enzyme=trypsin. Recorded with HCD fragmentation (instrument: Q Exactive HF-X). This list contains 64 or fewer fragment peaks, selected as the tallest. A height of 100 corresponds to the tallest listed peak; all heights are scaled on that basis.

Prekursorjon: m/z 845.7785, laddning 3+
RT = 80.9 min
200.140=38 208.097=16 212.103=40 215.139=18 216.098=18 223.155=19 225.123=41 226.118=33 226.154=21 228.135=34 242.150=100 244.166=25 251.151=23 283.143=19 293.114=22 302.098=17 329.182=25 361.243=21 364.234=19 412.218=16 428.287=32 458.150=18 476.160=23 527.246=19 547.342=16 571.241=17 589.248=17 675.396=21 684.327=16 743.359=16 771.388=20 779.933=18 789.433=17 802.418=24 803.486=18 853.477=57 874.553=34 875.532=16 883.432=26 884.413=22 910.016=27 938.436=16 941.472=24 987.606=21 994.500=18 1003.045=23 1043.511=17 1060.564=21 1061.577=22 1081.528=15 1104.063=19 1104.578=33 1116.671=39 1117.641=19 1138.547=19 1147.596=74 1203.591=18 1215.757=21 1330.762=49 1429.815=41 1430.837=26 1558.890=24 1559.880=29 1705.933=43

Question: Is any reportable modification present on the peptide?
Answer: The answer is no.

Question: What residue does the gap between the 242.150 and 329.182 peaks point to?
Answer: Gap: 87.032 | Match: serine (S) | Residue mass: 87.032

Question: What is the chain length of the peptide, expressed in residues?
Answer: A total of 23 residues.

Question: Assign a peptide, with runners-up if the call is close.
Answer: LQSSDGEIFEVDVEIAKQSVTIK (0.99)

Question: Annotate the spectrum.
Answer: {"internal-AK": 200.140, "internal-TI": 215.139, "internal-QS": 216.098, "b2-NH3": 225.123, "b2": 242.150, "internal-DGE": 302.098, "b3": 329.182, "y3": 361.243, "y5": 547.342, "b6-NH3": 571.241, "y6": 675.396, "y14 2+": 779.933, "y7": 803.486, "y15 2+": 853.477, "y8": 874.553, "y16 2+": 910.016, "y9": 987.606, "y18 2+": 1003.045, "y19 2+": 1060.564, "y20 2+": 1104.063, "y10": 1116.671, "b21 2+": 1138.547, "y21 2+": 1147.596, "y12": 1330.762, "y13": 1429.815, "y14": 1558.890, "y14 iso1": 1559.880, "y15": 1705.933}

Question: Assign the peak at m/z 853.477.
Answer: m/z 853.477, ion y15 2+, the last 15 residues (FEVDVEIAKQSVTIK), charge 2+.

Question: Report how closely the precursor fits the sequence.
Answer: The error is +0.8 ppm, given a calculated m/z of 845.7778.

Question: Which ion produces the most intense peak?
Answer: m/z 242.150 represents b2, namely the first 2 residues (LQ), charge 1+.